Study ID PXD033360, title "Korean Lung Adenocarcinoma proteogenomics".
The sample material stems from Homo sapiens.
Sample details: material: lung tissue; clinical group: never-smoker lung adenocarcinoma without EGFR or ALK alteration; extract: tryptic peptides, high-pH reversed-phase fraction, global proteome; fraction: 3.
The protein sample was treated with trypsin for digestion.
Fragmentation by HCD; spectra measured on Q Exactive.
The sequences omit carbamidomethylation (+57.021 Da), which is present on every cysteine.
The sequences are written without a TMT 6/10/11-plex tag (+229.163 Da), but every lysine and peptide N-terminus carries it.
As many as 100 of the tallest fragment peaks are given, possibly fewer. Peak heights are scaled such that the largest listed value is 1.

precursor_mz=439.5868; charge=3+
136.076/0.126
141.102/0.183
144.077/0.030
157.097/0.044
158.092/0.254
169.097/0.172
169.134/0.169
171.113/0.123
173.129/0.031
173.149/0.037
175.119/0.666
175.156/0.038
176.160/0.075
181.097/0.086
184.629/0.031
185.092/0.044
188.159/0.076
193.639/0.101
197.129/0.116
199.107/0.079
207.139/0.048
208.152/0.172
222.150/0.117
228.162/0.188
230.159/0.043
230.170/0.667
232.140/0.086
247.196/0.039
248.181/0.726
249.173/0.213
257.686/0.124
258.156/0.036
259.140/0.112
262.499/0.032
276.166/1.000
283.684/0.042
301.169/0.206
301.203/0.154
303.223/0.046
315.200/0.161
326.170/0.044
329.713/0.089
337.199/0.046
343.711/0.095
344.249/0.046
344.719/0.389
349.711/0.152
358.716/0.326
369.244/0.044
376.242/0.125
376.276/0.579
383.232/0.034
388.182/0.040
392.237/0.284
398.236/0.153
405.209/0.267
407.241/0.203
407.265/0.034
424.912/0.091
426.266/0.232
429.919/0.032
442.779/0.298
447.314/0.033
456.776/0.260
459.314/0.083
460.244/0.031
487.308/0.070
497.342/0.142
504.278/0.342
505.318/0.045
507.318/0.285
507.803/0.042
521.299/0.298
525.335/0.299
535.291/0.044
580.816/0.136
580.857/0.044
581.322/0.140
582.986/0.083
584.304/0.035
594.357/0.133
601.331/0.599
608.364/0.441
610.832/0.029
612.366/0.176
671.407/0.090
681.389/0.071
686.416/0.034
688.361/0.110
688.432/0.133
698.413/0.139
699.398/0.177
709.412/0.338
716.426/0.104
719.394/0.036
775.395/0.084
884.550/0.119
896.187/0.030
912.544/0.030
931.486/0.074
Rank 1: RGVSSPVETR (0.99)
Precursor mass error: -1.9 ppm
Intensity explained: 52%
Bonds covered: 9 of 9
Source protein: Protein bicaudal D homolog 1 (BICD1, Q96G01)
Taxon: Homo sapiens
Measured neutral mass: 1315.739 Da
Order taken from the database: none
Peak identities: int. GV (157.097) | y1-NH3 (158.092) | int. PV-CO (169.134) | y1 (175.119) | int. SP (185.092) | b1++ (193.639) | int. PV (197.129) | b2++ (222.150) | tag ion (230.170) | y2-H2O (258.156) | y2-NH3 (259.140) | y2 (276.166) | y5++ (301.169) | b4++ (315.200) | int. PVE (326.170) | b5-H2O++ (349.711) | b5++ (358.716) | y3-NH3 (388.182) | b6-H2O++ (398.236) | y3 (405.209) | b6++ (407.241) | b2-NH3 (426.266) | b7++ (456.776) | y4 (504.278) | b8++ (521.299) | b3-NH3 (525.335) | y5-NH3 (584.304) | y5 (601.331) | b4-NH3 (612.366) | y6 (688.361) | a5 (688.432) | b5-H2O (698.413) | b5-NH3 (699.398) | b5 (716.426) | y7 (775.395) | a7 (884.550) | b7 (912.544) | y9 (931.486)